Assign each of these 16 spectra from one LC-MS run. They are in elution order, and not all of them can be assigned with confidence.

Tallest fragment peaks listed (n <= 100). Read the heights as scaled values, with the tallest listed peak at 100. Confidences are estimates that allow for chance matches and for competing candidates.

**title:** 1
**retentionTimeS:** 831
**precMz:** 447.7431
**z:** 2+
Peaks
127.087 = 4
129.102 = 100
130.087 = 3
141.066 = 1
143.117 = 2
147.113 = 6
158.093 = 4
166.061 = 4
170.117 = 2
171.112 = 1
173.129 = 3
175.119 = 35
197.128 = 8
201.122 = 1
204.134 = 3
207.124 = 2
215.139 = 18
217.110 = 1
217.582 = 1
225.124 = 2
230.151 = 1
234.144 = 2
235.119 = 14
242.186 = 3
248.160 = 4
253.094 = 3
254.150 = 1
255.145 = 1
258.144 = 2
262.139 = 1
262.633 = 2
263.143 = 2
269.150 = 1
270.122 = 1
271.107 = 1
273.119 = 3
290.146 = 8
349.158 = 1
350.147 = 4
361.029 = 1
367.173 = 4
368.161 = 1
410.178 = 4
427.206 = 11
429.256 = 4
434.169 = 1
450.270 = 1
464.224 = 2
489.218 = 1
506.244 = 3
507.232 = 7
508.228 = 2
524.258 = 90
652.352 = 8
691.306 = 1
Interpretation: ELKPHDR
Assignment confidence: probable, 90%
Competing matches: none found
Annotation: y1-NH3 (158.093), y1 (175.119), internal-PH-CO (207.124), a2 (215.139), b2-H2O (225.124), internal-PH (235.119), internal-LK (242.186), internal-HD (253.094), y4^2+ (262.633), y2-NH3 (273.119), y2 (290.146), internal-PHD (350.147), y3-NH3 (410.178), y3 (427.206), b4-H2O (450.270), y4-H2O (506.244), y4-NH3 (507.232), y4 (524.258), y5 (652.352)

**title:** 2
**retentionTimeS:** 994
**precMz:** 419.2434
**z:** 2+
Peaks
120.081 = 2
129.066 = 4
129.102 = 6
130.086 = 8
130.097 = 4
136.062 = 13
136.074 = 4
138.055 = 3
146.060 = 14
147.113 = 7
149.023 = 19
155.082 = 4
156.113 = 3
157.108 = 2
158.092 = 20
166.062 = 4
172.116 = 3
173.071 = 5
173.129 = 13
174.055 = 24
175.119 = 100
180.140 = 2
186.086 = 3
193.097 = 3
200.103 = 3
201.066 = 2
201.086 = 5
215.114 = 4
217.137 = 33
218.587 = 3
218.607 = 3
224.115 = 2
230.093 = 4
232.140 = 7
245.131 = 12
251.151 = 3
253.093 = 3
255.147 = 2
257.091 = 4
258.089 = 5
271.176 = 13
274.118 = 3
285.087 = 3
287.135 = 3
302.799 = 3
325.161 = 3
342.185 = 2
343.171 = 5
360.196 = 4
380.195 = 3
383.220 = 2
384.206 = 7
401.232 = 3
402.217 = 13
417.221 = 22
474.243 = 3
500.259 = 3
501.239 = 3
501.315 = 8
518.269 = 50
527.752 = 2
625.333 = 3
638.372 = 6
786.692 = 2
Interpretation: no peptide assigned

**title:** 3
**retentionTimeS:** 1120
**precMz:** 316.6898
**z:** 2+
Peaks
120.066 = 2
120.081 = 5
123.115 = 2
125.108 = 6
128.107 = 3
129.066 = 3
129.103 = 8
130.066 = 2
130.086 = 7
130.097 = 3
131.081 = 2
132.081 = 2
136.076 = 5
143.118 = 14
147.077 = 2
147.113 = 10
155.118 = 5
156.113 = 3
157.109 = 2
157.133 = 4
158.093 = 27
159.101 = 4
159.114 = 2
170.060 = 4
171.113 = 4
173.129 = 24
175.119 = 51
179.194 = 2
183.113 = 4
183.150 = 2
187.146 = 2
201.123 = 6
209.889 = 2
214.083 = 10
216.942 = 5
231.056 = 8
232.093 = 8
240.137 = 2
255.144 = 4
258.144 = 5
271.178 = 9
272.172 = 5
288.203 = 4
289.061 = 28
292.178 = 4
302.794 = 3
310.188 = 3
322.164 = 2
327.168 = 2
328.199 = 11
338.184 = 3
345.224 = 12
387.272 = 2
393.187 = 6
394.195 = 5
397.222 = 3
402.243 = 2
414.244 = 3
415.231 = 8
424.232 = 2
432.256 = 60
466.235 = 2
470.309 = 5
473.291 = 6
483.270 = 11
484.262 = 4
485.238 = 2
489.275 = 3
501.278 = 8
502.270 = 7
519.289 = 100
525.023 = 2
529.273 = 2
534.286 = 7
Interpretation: none found

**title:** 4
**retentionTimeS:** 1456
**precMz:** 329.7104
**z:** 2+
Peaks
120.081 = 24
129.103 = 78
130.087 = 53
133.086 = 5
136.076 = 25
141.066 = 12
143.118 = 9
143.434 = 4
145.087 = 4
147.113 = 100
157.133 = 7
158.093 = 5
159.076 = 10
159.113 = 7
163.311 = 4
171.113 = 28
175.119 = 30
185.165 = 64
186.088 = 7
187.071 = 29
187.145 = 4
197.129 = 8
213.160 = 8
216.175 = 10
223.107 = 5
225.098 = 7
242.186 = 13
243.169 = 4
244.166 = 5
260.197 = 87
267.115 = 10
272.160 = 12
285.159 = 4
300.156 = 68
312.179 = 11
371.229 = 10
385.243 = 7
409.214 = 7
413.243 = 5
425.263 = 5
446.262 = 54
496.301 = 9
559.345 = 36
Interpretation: unidentified

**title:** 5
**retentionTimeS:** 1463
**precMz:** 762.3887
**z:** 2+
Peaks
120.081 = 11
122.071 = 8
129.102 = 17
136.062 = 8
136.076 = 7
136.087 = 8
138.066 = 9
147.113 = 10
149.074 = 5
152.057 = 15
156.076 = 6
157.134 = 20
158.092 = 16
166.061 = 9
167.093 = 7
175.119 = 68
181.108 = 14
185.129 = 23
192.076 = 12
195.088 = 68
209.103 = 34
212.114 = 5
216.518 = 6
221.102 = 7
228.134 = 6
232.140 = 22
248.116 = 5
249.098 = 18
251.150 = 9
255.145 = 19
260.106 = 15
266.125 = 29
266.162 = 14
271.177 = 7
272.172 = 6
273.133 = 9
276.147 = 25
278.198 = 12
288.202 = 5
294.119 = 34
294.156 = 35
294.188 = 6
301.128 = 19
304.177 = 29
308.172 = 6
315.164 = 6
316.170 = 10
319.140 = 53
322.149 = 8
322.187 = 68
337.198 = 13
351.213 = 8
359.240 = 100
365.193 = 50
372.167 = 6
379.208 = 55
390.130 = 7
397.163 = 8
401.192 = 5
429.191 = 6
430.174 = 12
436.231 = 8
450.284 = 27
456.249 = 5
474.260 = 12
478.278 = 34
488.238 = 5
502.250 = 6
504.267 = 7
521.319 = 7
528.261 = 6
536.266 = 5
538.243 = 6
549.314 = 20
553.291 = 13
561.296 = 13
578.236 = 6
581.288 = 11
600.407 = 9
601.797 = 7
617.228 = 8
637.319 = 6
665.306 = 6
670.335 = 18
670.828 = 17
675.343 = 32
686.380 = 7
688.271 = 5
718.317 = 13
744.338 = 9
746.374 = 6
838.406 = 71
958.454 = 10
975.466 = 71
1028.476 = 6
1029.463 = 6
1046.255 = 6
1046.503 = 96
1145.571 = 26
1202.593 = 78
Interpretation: not identified

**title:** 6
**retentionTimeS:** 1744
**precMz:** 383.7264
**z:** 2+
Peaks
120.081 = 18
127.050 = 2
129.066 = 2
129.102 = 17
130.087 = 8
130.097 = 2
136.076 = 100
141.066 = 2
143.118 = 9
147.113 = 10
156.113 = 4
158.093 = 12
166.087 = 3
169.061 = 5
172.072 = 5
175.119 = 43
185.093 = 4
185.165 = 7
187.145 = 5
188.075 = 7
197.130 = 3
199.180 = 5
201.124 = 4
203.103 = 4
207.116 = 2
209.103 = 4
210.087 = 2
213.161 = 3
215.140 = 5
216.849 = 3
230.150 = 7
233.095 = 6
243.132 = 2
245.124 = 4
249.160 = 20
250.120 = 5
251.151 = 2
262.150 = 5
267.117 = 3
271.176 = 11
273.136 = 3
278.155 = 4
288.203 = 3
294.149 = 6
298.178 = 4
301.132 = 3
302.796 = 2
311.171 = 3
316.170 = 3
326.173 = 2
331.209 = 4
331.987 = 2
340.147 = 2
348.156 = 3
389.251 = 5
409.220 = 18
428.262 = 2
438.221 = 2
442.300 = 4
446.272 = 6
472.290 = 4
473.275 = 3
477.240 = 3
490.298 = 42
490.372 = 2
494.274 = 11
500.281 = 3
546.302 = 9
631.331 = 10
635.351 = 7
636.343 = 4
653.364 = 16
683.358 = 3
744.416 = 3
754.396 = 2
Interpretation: no confident match

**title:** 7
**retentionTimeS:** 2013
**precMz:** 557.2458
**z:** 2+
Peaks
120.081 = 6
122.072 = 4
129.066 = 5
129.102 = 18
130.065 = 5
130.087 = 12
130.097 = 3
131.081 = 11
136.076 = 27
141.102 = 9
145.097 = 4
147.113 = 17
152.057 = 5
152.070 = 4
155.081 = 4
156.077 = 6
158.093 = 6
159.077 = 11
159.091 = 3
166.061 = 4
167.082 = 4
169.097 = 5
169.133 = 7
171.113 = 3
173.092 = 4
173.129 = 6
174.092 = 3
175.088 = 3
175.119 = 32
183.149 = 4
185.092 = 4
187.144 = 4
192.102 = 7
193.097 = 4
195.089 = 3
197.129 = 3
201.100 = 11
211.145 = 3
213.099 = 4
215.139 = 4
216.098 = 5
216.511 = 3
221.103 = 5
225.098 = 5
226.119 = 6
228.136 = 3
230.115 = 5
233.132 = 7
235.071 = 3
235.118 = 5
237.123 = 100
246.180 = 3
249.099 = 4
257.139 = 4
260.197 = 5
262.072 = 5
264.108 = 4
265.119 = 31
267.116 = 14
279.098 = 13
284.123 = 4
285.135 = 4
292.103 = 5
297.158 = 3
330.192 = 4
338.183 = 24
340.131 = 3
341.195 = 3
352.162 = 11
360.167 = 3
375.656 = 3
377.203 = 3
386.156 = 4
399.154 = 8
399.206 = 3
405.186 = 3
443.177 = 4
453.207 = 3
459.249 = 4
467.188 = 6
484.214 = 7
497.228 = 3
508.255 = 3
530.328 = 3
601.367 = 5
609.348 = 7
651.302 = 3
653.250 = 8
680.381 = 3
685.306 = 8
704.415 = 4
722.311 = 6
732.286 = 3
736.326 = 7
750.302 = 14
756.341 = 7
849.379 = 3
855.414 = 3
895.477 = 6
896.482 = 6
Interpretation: unassigned

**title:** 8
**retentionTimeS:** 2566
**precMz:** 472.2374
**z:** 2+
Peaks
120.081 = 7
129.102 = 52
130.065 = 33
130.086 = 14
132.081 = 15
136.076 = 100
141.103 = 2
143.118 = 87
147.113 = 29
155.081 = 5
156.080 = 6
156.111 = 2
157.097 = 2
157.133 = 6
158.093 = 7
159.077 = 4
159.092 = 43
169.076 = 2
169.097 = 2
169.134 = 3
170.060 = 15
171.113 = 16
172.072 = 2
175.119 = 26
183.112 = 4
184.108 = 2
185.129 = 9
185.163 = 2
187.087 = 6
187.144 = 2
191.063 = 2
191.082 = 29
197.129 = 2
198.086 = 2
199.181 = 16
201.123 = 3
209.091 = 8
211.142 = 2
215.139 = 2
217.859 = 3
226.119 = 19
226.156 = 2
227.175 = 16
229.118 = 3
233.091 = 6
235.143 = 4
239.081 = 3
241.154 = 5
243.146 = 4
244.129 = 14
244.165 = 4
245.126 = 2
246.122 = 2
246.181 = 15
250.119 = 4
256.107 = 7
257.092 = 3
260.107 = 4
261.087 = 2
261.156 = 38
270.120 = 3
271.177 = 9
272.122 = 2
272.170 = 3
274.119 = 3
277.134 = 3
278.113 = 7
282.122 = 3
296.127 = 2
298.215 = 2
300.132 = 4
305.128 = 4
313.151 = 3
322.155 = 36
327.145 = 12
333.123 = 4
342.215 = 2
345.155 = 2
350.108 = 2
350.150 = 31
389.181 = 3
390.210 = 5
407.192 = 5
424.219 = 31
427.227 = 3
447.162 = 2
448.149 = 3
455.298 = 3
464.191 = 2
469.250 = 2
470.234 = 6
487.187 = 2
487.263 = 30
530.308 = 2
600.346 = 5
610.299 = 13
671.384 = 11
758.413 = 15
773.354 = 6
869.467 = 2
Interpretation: AVYWYNK
Assignment confidence: probable, 85%
Competing matches: none found
Annotation: y1-H2O (129.102), y1-NH3 (130.086), imm. Y (136.076), a2 (143.118), y1 (147.113), imm. W (159.092), b2 (171.113), y2-H2O (243.146), y2-NH3 (244.129), y2 (261.156), y3-NH3 (407.192), y3 (424.219), internal-WYN (464.191), y4 (610.299)

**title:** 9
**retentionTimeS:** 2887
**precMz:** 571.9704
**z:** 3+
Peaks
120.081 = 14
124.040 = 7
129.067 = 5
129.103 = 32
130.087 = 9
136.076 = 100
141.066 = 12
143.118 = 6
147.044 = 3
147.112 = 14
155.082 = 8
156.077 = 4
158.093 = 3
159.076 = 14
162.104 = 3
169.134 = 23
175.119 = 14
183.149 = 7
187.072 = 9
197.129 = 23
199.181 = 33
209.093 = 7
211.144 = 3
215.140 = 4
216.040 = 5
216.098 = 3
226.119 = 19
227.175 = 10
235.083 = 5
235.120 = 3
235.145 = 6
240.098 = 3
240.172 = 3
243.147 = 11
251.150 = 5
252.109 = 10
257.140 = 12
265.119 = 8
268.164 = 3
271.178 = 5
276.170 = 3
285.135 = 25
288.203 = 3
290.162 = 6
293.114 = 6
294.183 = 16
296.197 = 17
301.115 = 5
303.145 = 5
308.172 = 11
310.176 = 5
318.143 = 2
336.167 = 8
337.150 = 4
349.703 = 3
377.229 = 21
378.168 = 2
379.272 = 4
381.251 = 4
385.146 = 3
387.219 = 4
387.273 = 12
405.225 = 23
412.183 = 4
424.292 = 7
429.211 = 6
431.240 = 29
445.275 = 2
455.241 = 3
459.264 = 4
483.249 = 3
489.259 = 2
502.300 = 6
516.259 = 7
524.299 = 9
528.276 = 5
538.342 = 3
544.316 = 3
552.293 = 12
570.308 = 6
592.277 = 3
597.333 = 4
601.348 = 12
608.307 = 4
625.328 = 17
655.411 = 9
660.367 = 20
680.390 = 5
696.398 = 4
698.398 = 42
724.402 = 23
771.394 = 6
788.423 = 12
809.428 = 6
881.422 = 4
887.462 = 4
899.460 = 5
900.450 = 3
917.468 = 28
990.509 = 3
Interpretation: not identified
Several fragments fit a peptide of similar m/z: LIEQSADVLR (2+, m/z 572.32): y1 (175.119), b2 (227.175), y2 (288.203), y3 (387.273), y4 (502.300), y6 (660.367), y7 (788.423), y8 (917.468)

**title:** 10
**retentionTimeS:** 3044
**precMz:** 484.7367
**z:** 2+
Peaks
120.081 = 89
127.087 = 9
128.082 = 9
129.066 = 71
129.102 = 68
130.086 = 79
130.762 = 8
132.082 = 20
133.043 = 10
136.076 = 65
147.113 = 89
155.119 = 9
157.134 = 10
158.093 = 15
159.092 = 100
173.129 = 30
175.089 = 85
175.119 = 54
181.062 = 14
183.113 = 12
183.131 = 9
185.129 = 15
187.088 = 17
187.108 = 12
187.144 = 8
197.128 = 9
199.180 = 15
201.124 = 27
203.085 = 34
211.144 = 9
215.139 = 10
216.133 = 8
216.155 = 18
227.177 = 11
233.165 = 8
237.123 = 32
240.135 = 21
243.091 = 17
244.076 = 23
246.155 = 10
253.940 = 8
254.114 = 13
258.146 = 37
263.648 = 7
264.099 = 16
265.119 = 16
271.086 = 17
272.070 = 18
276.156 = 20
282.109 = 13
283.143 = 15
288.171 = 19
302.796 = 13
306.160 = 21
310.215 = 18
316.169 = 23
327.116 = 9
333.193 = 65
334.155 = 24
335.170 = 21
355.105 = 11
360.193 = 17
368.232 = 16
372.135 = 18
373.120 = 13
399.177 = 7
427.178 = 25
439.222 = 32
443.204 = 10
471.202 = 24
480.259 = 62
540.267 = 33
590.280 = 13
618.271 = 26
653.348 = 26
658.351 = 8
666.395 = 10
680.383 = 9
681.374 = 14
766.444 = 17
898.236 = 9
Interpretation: QC(cam)TVFWK
Assignment confidence: favoured, 75%
Competing matches: none found
Annotation: imm. F (120.081), y1-H2O (129.102), y1-NH3 (130.086), imm. C(cam) (133.043), y1 (147.113), imm. W (159.092), b2-H2O (271.086), b2-NH3 (272.070), y2-NH3 (316.169), y2 (333.193), b3-H2O (372.135), b3-NH3 (373.120), b4-H2O (471.202), y3 (480.259), b5-H2O (618.271), y5 (680.383)

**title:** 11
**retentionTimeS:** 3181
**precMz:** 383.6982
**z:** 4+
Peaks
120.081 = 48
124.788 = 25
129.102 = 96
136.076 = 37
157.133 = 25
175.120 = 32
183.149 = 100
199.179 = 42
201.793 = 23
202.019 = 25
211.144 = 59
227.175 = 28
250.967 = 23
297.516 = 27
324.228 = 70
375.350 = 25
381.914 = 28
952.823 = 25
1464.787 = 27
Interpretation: unknown

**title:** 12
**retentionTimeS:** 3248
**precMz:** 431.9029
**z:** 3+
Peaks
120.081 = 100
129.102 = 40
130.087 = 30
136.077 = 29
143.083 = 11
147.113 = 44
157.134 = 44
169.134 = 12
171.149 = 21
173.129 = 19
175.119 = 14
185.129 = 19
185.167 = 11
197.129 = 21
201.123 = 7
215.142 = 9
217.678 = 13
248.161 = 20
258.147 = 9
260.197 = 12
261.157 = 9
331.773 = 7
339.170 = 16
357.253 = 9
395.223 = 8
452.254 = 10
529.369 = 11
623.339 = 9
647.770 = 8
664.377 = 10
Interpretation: no reliable match

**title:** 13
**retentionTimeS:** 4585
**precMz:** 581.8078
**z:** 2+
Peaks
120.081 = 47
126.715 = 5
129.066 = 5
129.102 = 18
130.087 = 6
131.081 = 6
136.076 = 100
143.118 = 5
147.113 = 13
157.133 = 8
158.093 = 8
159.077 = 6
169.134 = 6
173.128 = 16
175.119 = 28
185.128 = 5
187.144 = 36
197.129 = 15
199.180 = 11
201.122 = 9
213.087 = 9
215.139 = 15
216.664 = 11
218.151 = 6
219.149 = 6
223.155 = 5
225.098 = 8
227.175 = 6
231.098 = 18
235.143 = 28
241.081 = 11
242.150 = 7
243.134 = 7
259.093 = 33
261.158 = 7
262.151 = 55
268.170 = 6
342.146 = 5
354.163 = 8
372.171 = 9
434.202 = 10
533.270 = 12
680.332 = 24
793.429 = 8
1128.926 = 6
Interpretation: none found

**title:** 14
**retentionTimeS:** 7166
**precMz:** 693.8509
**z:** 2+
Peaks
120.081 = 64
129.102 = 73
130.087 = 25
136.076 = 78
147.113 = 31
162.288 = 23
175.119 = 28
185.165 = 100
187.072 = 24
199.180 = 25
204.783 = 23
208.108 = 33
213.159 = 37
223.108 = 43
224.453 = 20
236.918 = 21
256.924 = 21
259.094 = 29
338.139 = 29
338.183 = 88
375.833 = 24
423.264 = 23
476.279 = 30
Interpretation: no reliable match

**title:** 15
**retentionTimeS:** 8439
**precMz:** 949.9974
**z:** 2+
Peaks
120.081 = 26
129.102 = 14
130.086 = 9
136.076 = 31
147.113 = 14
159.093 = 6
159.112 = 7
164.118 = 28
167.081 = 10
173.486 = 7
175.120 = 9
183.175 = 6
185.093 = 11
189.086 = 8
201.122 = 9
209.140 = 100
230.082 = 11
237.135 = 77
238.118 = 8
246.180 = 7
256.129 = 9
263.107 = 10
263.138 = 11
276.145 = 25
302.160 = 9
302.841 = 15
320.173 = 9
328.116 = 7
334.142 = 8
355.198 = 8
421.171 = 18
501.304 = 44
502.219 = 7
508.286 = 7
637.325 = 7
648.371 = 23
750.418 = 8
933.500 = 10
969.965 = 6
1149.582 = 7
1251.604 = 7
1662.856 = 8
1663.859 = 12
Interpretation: unidentified

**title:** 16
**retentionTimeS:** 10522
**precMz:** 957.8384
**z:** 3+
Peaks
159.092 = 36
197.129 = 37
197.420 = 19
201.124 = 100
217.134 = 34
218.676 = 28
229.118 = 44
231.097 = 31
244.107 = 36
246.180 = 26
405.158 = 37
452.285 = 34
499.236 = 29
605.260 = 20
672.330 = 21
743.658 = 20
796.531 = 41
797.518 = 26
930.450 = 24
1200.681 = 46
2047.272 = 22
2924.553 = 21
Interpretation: LSEC(cam)QAAAVVLTEADLPFC(cam)PVAALVVK
Assignment confidence: uncertain, 60%
Competing matches: none found
Annotation: b2 (201.124), y2 (246.180), internal-PFC(cam) (405.158), internal-PVAAL (452.285), y8 (796.531), b9 (930.450), y11 (1200.681)

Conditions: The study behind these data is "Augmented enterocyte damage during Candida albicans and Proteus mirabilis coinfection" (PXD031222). Organisms in this study: Candida albicans and Proteus mirabilis HI4320. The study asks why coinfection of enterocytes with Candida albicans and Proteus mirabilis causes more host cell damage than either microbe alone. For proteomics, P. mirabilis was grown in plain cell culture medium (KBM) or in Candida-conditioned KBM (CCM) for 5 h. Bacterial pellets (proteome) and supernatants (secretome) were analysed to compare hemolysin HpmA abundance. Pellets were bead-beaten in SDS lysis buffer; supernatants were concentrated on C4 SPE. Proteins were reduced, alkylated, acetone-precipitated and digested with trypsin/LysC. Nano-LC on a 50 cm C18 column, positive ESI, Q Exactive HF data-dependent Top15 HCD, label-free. Recorded for this sample: strain: HI4320; medium: KBM cell culture medium; treatment: none (unconditioned medium); time: 5 h. Protein cleavage by trypsin. Recorded on Q Exactive HF.